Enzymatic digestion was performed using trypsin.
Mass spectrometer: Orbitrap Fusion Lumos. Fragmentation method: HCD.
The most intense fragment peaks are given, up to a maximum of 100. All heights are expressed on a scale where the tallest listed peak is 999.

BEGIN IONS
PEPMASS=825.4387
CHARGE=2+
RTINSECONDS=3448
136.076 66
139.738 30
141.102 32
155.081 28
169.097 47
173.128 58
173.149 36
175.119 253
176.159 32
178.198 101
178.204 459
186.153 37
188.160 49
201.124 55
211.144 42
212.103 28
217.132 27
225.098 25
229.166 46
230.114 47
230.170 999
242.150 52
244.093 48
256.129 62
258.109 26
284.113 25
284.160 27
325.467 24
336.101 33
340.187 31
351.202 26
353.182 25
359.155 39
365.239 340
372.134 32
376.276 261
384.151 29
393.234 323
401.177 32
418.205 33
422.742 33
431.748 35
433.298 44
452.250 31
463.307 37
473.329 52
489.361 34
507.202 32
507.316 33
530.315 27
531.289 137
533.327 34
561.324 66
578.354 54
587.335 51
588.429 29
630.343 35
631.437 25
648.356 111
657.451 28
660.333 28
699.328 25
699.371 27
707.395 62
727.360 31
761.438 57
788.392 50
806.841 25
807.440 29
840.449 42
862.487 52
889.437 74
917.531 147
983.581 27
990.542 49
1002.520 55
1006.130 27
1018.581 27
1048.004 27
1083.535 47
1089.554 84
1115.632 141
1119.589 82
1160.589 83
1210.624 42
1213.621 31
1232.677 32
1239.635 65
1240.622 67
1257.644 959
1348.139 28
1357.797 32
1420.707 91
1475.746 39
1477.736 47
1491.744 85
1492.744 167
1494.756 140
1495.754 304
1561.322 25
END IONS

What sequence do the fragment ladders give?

A neutral mass of 1648.863 Da follows from the precursor at m/z 825.4387 with charge 2+.

The y series goes from the C-terminus, and its starting value is water plus a proton (19.018):
y1 175.119: +156.101 = R
y3 418.205: +243.086 = tentatively D + Q, or E + N, or G + W, order unknown
y4 531.289: +113.084 = L/I
y5 660.333: +129.044 = E
y6 788.392: +128.059 = Q
y7 889.437: +101.045 = T
y8 1002.520: +113.083 = L/I
y9 1089.554: +87.034 = S
y10 1160.589: +71.035 = A
y11 1257.644: +97.055 = P
MH+ exceeds the last y ion by 392.23, corresponding to Y with the terminal +229.16

b ladder as read from the N-terminus, with a proton (1.007) as the base:
b1 393.234: +392.227 = Y with the terminal +229.16
b3 561.324: +168.090 = tentatively A + P, order unknown
b4 648.356: +87.032 = S
b5 761.438: +113.082 = L/I
b6 862.487: +101.049 = T
b7 990.542: +128.055 = Q
b8 1119.589: +129.047 = E
b9 1232.677: +113.088 = L/I
b11 1475.746: +243.069 = tentatively D + Q, or E + N, order unknown
Between the last b ion and the whole peptide (MH+ - H2O): 156.11 = R

So far the sequence reads (tmt)-YPASLTQEL<243.069>R, with masses in place of the unread parts. L stands for leucine or isoleucine, which have the same mass.

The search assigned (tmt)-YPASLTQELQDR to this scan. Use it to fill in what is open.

- QD: calculated 243.086, observed 243.069
The peptide's calculated mass is 1648.862 Da.

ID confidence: 99%
Ions assigned:
136.076: imm Y
175.119: y1
230.170: cleaved tag
256.129: internal PAS
359.155: internal TQE
365.239: a1
393.234: b1
401.177: y3-NH3
418.205: y3
531.289: y4
533.327: a3
561.324: b3
630.343: b4-H2O
648.356: b4
660.333: y5
761.438: b5
788.392: y6
862.487: b6
889.437: y7
990.542: b7
1002.520: y8
1089.554: y9
1119.589: b8
1160.589: y10
1232.677: b9
1239.635: y11-H2O
1240.622: y11-NH3
1257.644: y11
1475.746: b11